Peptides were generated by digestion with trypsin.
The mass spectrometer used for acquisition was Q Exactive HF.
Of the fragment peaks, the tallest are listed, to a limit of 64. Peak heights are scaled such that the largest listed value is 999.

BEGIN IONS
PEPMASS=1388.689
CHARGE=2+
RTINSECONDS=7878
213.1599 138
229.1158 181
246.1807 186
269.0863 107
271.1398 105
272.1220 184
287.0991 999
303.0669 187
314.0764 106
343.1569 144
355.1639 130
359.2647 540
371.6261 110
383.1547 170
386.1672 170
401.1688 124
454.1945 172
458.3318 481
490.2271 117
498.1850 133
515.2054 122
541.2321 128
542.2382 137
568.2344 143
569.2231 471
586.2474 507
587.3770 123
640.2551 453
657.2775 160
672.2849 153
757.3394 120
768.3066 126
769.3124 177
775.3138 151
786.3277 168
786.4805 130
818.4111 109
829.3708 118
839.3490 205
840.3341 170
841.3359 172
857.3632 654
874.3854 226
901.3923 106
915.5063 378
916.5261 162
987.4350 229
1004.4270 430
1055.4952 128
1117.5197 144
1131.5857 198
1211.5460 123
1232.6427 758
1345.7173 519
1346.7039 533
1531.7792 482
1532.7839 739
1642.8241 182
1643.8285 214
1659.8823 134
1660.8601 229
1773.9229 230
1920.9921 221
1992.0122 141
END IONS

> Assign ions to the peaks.
246.18 [y2 +VK] | 359.26 [y3 +L] | 458.33 [y4 +V] | 587.38 [y5 +E] | 786.48 [y7 +AQ] | 915.51 [y8 +E] | 1131.59 [y10 +TD] | 1232.64 [y11 +T] | 1345.72 [y12 +L] | 1531.78 [y13 +W] | 1659.88 [y14 +Q] | 287.10 [b3 +DGN] | 386.17 [b4 +V] | 515.21 [b5 +E] | 586.25 [b6 +A] | 657.28 [b7 +A] | 786.33 [b8 +E] | 857.36 [b9 +A] | 1004.43 [b10 +F] | 1117.52 [b11 +L] | 1642.82 [y14-17] | 269.09 [b3-18] | 498.19 [b5-17] | 568.23 [b6-18] | 569.22 [b6-17] | 640.26 [b7-17] | 768.31 [b8-18] | 769.31 [b8-17] | 839.35 [b9-18] | 840.33 [b9-17] | 829.37 [a9] | 213.16 [int(VL)] | 229.12 [int(VE)] | 271.14 [int(GNV)] | 272.12 [int(EAA)] | 401.17 [int(EAAE)] | 841.34 [b9-17 M+1] | 1532.78 [y13 M+1] | 1643.83 [y14-17 M+1]

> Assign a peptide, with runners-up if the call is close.
DGNVEAAEAFLQWLTTDEAQEVLVK, probability 99%

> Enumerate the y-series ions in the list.
y2, y3, y4, y5, y7, y8, y10, y11, y12, y13 and y14.

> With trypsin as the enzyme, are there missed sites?
Zero.